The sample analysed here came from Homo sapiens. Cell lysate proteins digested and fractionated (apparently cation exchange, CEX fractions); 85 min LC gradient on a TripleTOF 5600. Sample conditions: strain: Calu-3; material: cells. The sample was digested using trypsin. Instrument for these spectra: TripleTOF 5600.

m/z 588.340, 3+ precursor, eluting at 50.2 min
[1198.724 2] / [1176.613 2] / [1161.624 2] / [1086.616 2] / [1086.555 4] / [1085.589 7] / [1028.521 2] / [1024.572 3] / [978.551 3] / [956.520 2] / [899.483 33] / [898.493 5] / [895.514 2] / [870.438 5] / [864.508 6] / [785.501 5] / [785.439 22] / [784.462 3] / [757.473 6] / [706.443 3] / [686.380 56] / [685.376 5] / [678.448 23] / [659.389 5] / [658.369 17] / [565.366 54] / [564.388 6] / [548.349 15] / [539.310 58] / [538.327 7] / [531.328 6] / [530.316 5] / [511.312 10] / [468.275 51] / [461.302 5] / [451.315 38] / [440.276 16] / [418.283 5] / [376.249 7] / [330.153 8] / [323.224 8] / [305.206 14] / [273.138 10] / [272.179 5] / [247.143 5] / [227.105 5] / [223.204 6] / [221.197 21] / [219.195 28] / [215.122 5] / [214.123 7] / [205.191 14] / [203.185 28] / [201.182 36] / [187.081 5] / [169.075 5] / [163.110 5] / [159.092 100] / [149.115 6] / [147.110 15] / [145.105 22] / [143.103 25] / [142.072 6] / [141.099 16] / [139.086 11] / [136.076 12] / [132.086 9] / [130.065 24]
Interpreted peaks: 451.315 -> y1; 565.366 -> y2; 678.448 -> y3; 864.508 -> y4; 978.551 -> y5; 468.275 -> b1; 539.310 -> b2; 686.380 -> b3; 785.439 -> b4; 899.483 -> b5; 1085.589 -> b6; 440.276 -> a1; 511.312 -> a2; 247.143 -> int(FV); 136.076 -> Y immonium; 159.092 -> W immonium
Likeliest peptide: (itraq8)-YAFVNWINK(itraq8), 99%
Modified residues: an iTRAQ 8-plex tag on the N-terminus and an iTRAQ 8-plex tag on K9 | Molecular formula: C71[13C]14H127N19[15N]2O19 | Theoretical neutral mass: 1762.0027 Da | Share of listed intensity explained: 51% | Backbone bonds with an ion: 8 of 8 | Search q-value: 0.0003